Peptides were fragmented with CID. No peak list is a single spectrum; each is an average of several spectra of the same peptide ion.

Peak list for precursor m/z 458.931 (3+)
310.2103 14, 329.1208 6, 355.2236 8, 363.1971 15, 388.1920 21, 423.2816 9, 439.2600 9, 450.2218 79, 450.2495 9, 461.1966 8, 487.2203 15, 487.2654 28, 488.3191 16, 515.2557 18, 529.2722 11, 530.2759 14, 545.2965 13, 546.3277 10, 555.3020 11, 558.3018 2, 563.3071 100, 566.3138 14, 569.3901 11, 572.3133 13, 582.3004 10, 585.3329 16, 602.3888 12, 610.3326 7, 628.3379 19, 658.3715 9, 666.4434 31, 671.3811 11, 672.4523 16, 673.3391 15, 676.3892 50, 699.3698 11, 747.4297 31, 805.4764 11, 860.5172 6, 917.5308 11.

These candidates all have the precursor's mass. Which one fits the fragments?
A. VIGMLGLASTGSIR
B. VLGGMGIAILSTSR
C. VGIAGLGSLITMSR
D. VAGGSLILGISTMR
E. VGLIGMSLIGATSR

B, i.e. VLGGMGIAILSTSR. The counts of b and y ions that match are 0 for A, 10 for B, 0 for C, 0 for D and 2 for E.

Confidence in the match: almost certain, 99%
Explained peaks:
internal GIAI: 355.22
y3: 363.20
y4: 450.22
y9-H2O 2+: 450.25
a6: 487.27
b6: 515.26
y5-H2O: 545.30
y5: 563.31
b7-H2O: 610.33
b7: 628.34
y6-H2O: 658.37
a8: 671.38
y6: 676.39
b8: 699.37
y7: 747.43
y8: 860.52
y9: 917.53